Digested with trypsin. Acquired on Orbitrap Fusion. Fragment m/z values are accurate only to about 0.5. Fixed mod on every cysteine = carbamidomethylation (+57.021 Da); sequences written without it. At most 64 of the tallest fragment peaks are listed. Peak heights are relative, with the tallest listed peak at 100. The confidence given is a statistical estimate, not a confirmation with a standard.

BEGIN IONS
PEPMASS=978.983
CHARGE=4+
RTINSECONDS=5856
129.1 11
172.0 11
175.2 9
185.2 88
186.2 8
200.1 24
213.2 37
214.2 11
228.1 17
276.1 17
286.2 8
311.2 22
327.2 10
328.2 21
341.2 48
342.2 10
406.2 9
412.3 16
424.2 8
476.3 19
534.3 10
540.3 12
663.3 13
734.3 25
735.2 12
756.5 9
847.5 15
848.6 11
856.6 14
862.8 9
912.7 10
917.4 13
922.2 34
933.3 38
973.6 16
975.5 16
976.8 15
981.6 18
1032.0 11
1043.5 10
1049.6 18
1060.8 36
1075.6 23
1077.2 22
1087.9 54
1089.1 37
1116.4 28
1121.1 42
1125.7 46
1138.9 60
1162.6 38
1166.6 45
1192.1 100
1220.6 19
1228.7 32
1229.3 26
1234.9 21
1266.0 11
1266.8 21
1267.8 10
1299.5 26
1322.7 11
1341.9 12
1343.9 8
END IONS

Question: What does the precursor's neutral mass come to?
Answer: By the relation M = (m/z − 1.00728) × 4, M is 3911.903 Da.

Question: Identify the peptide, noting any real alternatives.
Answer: IVQAQIDEVVHNAIHGLDHDEEKFAEQLAEQGSSR, confident

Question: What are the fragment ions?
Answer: y1 at 175.2, a2 at 185.2, b2 at 213.2, b3 at 341.2, y4 at 406.2, b4 at 412.3, y8++ at 424.2, y5 at 534.3, b5 at 540.3, y6 at 663.3, y7 at 734.3, y7 isotope at 735.2, y8 at 847.5, y23+++ at 856.6, y16++ at 912.7, y9 at 975.5, y28+++ at 1049.6, b28+++ at 1060.8, y29+++ at 1087.9, y30+++ at 1125.7, y21++ at 1192.1, y12 at 1322.7

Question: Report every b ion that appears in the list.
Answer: b2, b3, b4, b5 and b28.